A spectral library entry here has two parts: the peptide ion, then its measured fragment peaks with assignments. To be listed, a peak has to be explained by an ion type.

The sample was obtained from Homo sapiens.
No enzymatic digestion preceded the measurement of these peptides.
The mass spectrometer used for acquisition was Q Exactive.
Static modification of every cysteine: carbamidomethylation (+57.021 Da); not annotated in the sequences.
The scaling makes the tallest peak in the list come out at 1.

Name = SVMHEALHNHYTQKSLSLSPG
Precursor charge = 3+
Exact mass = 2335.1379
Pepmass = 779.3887
#m/z (Th)	height	Annotation
110.072	0.114	Imm-H
136.076	0.063	Imm-Y
159.113	0.095	a2
173.092	1.000	y2
185.092	0.068	int SP
187.107	0.071	b2
260.124	0.191	y3
655.283	0.068	b6
768.372	0.065	b7
905.428	0.060	b8
1019.471	0.067	b9
1128.536	0.087	a10
1156.531	0.112	b10
1530.686	0.060	b13-H2O
1676.792	0.068	b14
1876.911	0.064	b16
1945.940	0.137	b17-H2O
1963.945	0.105	b17
2049.027	0.064	a18
2060.009	0.070	b18-NH3
2077.022	0.239	b18
2136.056	0.091	a19
2146.038	0.505	b19-H2O
2164.060	0.791	b19
2336.137	0.424	prec
Assignment confidence: very strong, 99%

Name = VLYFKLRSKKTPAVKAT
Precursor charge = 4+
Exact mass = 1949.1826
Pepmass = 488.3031
#m/z (Th)	height	Annotation
120.066	0.081	y1
136.076	0.169	Imm-Y
185.165	0.374	a2
191.103	0.056	y2
213.160	0.126	b2
319.198	0.060	y3
586.356	0.285	y6
1427.915	0.118	y13
1532.944	0.087	b13
1574.978	0.226	y14
1720.029	0.201	y15-H2O
1738.037	1.000	y15
1833.120	0.083	y16-H2O
1851.122	0.566	y16
Assignment confidence: very strong, 99%

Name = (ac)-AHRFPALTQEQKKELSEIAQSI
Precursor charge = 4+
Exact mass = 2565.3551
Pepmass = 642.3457
#m/z (Th)	height	Annotation
120.081	0.174	Imm-F
132.102	0.620	y1
200.102	0.158	int AQ
201.122	0.177	y2-H2O
217.081	0.124	int SE
219.133	0.917	y2
330.163	0.127	y3-NH3
407.213	0.112	b3
554.282	0.235	b4
722.371	0.649	b6
835.453	0.688	b7
918.490	0.341	b8-H2O
936.500	0.415	b8
1046.550	0.190	b9-H2O
1064.561	0.349	b9
1193.603	0.436	b10
1209.629	0.117	b21-NH3 2+
1321.666	0.224	b11
1819.975	0.331	b15
1906.991	0.144	b16
2008.052	0.200	a17
2018.046	0.537	b17-H2O
2036.049	1.000	b17
2121.138	0.880	a18
2131.117	0.258	b18-H2O
2149.128	0.816	b18
2192.172	0.444	a19
2202.143	0.268	b19-H2O
2220.173	0.861	b19
2348.229	0.463	b20
2435.260	0.321	b21
Assignment confidence: very strong, 99%

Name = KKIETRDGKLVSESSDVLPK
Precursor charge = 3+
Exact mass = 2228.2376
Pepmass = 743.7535
#m/z (Th)	height	Annotation
129.102	0.074	b2 2+
226.155	0.015	y2-H2O
244.165	0.099	y2
871.499	0.010	b7
887.470	0.029	b16 2+
961.479	0.025	y9
987.028	0.011	y18 2+
1056.613	0.012	b9
1060.544	0.016	y10
1151.696	0.012	b10-H2O
1169.698	0.030	b10
1268.765	0.048	b11
1859.974	0.013	y17
1873.004	0.057	b17
1973.049	0.057	y18
1986.085	0.178	b18
2101.146	0.080	y19
2229.236	1.000	prec
Assignment confidence: very strong, 99%

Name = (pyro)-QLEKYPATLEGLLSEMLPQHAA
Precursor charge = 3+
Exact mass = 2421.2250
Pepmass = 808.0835
#m/z (Th)	height	Annotation
102.056	0.113	Imm-E
104.053	0.099	Imm-M
110.072	0.426	Imm-H
136.076	0.241	Imm-Y
209.104	0.107	int HA
226.119	0.072	int PQ
298.151	0.354	y3
363.177	0.140	b6-NH3 2+
434.212	0.136	int PQHA
523.263	1.000	y5
578.795	0.068	b10 2+
636.347	0.170	y6
645.324	0.226	b5
767.378	0.105	y7
813.419	0.127	b7
896.443	0.210	y8
914.465	0.120	b8
983.460	0.229	y9
1009.542	0.085	b9-H2O
1027.541	0.161	b9
1096.553	0.095	y10
1156.594	0.088	b10
1195.595	0.151	b11-H2O
1213.611	0.797	b11
1326.692	0.467	b12
1439.764	0.175	b13
1508.809	0.068	b14-H2O
Assignment confidence: very strong, 99%